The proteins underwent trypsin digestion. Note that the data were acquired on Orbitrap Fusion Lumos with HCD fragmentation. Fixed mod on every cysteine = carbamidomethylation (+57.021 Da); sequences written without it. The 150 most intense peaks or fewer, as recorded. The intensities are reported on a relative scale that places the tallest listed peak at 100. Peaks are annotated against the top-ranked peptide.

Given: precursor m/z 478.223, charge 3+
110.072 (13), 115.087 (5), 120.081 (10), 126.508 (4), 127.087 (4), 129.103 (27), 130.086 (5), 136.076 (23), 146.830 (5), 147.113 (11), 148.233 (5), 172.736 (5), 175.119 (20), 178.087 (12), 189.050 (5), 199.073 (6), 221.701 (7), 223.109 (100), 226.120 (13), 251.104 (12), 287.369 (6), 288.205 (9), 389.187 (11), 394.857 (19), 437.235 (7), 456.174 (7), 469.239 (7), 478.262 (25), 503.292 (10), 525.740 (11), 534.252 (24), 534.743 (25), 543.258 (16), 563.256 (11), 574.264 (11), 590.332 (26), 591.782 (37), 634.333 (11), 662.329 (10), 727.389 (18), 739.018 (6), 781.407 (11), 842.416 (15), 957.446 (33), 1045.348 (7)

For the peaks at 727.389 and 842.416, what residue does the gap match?
The spacing comes out at 115.027. That corresponds to aspartate (D), residue mass 115.027.

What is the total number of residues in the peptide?
Length: 12 residues.

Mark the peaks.
175.119 -> y1 +R; 503.292 -> y4 +NLT; 590.332 -> y5 +S; 727.389 -> y6 +H; 842.416 -> y7 +D; 957.446 -> y8 +D; 543.258 -> y9++ +Q; 591.782 -> y10++ +P; 394.857 -> y10+++; 251.104 -> b2 +SY; 534.252 -> y9-H2O++; 534.743 -> y9-NH3++; 223.109 -> a2; 226.120 -> internal PQ; 389.187 -> internal YPQ; 456.174 -> internal PQDD; 110.072 -> imm(H); 136.076 -> imm(Y)

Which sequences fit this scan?
SYPQDDHSNLTR
ID confidence: 99%